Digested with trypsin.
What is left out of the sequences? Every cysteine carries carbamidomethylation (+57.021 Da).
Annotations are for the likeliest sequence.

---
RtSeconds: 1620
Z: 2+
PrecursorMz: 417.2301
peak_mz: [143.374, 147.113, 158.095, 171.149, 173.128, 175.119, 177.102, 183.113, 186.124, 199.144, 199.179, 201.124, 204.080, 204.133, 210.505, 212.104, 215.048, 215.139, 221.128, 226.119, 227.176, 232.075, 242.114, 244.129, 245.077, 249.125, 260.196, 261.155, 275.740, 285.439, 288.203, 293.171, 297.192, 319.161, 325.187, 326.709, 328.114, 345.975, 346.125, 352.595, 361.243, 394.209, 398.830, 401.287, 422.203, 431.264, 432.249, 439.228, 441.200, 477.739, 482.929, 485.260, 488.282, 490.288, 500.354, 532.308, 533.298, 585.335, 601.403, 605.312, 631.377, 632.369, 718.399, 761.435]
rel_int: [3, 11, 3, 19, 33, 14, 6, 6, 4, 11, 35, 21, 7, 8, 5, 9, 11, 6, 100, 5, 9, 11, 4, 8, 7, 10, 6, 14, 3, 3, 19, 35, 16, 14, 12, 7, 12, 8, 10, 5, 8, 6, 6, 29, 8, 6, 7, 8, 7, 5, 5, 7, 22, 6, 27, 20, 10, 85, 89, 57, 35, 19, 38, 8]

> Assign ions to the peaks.
147.113 (y1 +K) | 261.155 (y2 +N) | 431.264 (y4 +GL) | 488.282 (y5 +G) | 585.335 (y6 +P) | 293.171 (y6++) | 249.125 (b2 +TF) | 244.129 (y2-NH3) | 221.128 (a2) | 212.104 (int. PGG) | 325.187 (int. PGGL) | 439.228 (int. PGGLN)

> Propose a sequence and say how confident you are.
TFPGGLNK (95%)

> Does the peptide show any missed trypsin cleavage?
None present.

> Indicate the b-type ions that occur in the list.
b2.

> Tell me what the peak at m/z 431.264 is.
The m/z 431.264 peak is y4, meaning the last 4 residues (GLNK), charge 1+.